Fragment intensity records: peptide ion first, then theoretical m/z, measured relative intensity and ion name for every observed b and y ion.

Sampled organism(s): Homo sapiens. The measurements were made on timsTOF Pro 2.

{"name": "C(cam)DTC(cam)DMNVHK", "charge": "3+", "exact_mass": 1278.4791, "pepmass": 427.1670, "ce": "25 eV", "peak_list": [[377.113, 100, "b3"], [383.240, 74, "y3"], [497.283, 57, "y4"], [537.143, 59, "b4"], [628.324, 41, "y5"], [743.350, 50, "y6"], [783.211, 47, "b6"]]}

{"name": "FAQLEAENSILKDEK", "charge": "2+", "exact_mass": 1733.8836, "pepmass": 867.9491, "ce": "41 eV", "peak_list": [[347.171, 100, "b3"], [391.182, 63, "y3"], [460.255, 88, "b4"], [519.277, 80, "y4"], [589.298, 63, "b5"], [632.361, 57, "y5"], [745.445, 41, "y6"], [946.520, 58, "y8"], [1075.563, 17, "y9"], [1103.537, 46, "b10"], [1146.600, 83, "y10"], [1275.643, 45, "y11"], [1388.727, 43, "y12"], [1459.743, 41, "b13"], [1587.822, 37, "y14"]]}

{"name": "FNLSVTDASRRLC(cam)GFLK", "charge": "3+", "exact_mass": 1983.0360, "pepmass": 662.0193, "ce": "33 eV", "peak_list": [[262.119, 38, "b2"], [561.303, 16, "b5"], [604.340, 100, "y10^2+"], [624.317, 41, "y5"], [624.328, 25, "b11^2+"], [661.854, 24, "y11^2+"], [662.351, 59, "b6"], [712.377, 56, "y12^2+"], [737.401, 35, "y6"], [761.912, 58, "y13^2+"], [777.378, 31, "b7"], [805.428, 65, "y14^2+"], [861.970, 36, "y15^2+"], [862.930, 4, "b15^2+"], [918.991, 31, "y16^2+"], [919.473, 8, "b16^2+"]]}